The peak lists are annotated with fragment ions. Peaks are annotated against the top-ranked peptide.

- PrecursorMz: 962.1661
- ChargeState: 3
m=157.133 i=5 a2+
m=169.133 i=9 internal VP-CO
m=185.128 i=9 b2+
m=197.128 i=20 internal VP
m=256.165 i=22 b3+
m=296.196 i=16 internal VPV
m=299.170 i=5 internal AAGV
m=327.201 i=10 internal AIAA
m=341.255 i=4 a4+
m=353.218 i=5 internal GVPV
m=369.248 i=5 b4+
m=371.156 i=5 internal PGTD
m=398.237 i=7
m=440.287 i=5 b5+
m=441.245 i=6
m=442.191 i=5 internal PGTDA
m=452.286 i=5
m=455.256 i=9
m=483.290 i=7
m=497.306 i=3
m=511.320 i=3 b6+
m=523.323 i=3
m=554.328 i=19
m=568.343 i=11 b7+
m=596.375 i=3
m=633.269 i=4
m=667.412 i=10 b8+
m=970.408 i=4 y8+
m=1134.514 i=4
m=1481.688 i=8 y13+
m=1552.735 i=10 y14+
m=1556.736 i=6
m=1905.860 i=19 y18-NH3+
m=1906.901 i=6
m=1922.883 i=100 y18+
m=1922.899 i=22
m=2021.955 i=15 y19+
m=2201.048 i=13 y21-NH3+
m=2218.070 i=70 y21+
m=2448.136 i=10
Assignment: AIAIAAGVPVVPGTDAPITSLHEAHEFSN 90%
Bond coverage: 12 of 28
Source protein: Pyruvate carboxylase, mitochondrial (PC, P11498)
Taxon: Homo sapiens
Neutral mass: 2883.476 Da
Termini: one end was not made by the enzyme
Order taken from the database: A1-I2, P9-V10, P12-D15, P17-L21, H22-N29

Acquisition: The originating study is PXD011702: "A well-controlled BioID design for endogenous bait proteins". Taxon: Homo sapiens. Recorded for this sample: strain: HCT116; material: cells; treatment: doxorubicin and biotin; dose: doxorubicin 1 µM; biotin 50 µM; time: 24 h; medium: McCoy's 5A with dialyzed FBS; extract: streptavidin enrichment of biotinylated proteins. Protease used: trypsin. Instrument used: Q Exactive. Note that fragments of known charge are reported as if singly charged.